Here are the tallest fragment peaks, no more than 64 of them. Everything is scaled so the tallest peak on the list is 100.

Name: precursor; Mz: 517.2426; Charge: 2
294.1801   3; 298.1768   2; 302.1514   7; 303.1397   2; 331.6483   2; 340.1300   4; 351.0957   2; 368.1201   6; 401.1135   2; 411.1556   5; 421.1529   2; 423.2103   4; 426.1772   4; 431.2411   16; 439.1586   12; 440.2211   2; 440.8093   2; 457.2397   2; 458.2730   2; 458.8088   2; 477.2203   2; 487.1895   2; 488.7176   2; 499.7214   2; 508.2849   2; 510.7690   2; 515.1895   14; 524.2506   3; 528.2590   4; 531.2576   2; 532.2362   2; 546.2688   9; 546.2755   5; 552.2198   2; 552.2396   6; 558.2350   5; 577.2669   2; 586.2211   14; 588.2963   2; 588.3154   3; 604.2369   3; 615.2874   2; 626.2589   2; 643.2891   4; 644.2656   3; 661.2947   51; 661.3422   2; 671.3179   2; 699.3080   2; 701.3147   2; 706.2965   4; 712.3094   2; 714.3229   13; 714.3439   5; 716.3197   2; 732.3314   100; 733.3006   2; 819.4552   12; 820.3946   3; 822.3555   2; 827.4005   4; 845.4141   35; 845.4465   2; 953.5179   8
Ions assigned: 732.3314 = y6, 661.2947 = y5, 845.4141 = y7, 431.2411 = y3, 515.1895 = int N[Deamidated]DHF, 586.2211 = b6-NH3, 714.3229 = y6-H2O, 439.1586 = int AN[Deamidated]DH, 546.2688 = y4, 302.1514 = b3, 368.1201 = int N[Deamidated]DH, 827.4005 = y7-H2O, 528.2590 = y4-H2O, 643.2891 = y5-H2O, 423.2103 = y7(2+), 644.2656 = y5-NH3, 294.1801 = y2
Peptide: GMIAN[Deamidated]DHFK
Reliability: secure
Elemental formula: C45H68N12O14S
Mass error: +0.8 ppm
Backbone bonds with an ion: 6 of 8
From protein: Dihydrolipoyl dehydrogenase (CCNA_00346, A0A0H3C3C8)
Protein positions: 294-302
Species: Caulobacter vibrioides
Observed mass: 1032.471 Da
Stretches of unproven order: G1-M2, F8-K9

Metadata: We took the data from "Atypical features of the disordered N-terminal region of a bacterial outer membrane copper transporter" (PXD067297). Sample: Caulobacter vibrioides NA1000. Sample conditions: strain: NA1000; medium: PYE. Protease for the digest: trypsin. The instrument was timsTOF Pro.